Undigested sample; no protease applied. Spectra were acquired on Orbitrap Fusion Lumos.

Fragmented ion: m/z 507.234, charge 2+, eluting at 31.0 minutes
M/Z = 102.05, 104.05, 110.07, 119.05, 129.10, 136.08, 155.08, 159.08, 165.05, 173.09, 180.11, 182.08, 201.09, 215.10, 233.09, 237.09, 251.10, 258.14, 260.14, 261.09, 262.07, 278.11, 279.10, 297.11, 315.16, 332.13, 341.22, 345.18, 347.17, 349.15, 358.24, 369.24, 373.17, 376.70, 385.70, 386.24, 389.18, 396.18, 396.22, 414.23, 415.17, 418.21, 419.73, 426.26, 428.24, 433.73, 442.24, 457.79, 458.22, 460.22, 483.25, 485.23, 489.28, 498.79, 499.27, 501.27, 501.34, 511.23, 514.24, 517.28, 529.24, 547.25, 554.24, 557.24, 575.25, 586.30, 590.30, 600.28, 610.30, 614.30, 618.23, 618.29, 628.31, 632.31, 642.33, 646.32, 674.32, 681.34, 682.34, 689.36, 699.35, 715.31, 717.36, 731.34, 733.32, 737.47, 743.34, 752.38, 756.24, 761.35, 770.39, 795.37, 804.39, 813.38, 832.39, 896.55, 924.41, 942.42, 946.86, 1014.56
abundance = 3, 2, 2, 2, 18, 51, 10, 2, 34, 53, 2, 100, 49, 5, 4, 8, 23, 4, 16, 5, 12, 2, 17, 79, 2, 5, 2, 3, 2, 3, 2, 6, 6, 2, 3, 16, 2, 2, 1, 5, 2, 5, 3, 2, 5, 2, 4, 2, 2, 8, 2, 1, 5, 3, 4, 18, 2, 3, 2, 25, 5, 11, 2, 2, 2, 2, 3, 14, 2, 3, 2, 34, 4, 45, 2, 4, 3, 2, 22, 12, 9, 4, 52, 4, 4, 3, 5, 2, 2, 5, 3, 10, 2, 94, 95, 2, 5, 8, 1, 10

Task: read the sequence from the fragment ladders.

The precursor, m/z 507.234 with charge state 2+, has neutral mass 1012.453 Da.

From a start of water plus a proton (19.018), the y ions read from the C-terminal end:
y1 182.08: +163.06 = Y
y2 297.11: +115.03 = D
y3 396.18: +99.07 = V
y5 554.24: +158.06 = a gap, perhaps A + S, or G + T
y6 682.34: +128.10 = K
y7 813.38: +131.04 = M
y8 942.42: +129.04 = E
Last y ion to whole peptide (MH+): 71.04 = A

b ladder from the N-terminus, baseline proton = 1.007:
b2 201.09: +200.08 = a gap, perhaps A + E
b3 332.13: +131.04 = M
b4 460.22: +128.09 = K
b5 547.25: +87.03 = S
b6 618.29: +71.04 = A
b7 717.36: +99.07 = V
b8 832.39: +115.03 = D
The gap from the last b ion to the whole peptide (MH+, less water) is 163.06, which corresponds to Y

The matched sequence, AEMKSAVDY, has a theoretical mass of 1012.454 Da.

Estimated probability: 99%
Peak annotations: 182.08 (y1), 297.11 (y2), 396.18 (y3), 554.24 (y5), 682.34 (y6), 813.38 (y7), 942.42 (y8), 201.09 (b2), 332.13 (b3), 460.22 (b4), 547.25 (b5), 618.29 (b6), 717.36 (b7), 832.39 (b8), 279.10 (y2-H2O), 795.37 (y7-H2O), 924.41 (y8-H2O), 529.24 (b5-H2O), 600.28 (b6-H2O), 699.35 (b7-H2O), 173.09 (a2), 590.30 (a6), 689.36 (a7), 804.39 (a8), 159.08 (internal SA), 215.10 (internal VD), 258.14 (internal SAV), 260.14 (internal MK), 347.17 (internal MKS), 373.17 (internal SAVD), 386.24 (internal KSAV), 389.18 (internal EMK), 418.21 (internal MKSA), 102.05 (imm E), 104.05 (imm M), 136.08 (imm Y)
Looks chimeric with: YNHVKQLL [z=2] - 278.11 (b2), 415.17 (b3), 501.34 (y4), 514.24 (b4), 642.33 (b5), 737.47 (y6), 770.39 (b6)